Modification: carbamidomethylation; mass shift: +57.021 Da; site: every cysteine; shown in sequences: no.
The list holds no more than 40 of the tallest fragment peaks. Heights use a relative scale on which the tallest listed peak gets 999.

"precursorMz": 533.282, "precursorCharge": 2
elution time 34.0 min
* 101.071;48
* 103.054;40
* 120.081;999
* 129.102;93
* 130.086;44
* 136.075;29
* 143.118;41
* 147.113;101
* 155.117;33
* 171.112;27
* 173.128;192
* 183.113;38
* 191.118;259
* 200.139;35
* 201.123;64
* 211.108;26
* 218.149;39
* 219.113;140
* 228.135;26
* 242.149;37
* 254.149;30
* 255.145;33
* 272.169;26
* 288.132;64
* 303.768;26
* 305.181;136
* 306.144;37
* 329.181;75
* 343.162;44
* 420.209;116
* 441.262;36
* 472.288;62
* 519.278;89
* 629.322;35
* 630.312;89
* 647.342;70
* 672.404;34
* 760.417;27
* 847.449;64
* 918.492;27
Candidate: FASIQVDSAK, near certain
PTMs: none
Calculated mass: 1064.5502 Da
Intensity explained: 80%
Bond coverage: 9 of 9
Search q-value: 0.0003
Observed mass: 1064.549 Da
Explained peaks:
- y1+, 147.113
- y2+, 218.149
- y3+, 305.181
- y4+, 420.209
- y5+, 519.278
- y6+, 647.342
- y7+, 760.417
- y8+, 847.449
- y9+, 918.492
- b2+, 219.113
- b3+, 306.144
- y1-H2O+, 129.102
- y1-NH3+, 130.086
- y2-H2O+, 200.139
- y2-NH3+, 201.123
- y6-NH3+, 630.312
- b3-H2O+, 288.132
- b6-NH3+, 629.322
- a2+, 191.118
- int(QV), 228.135
- int(IQ), 242.149
- int(SIQ), 329.181
- int(QVD), 343.162
- Imm-Q, 101.071
- Imm-F, 120.081

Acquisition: The sample was sourced from Drosophila melanogaster. The sample: extract: affinity pull-down. Proteins were cut into peptides with trypsin. Instrument used: Q Exactive. Fragmentation used: HCD.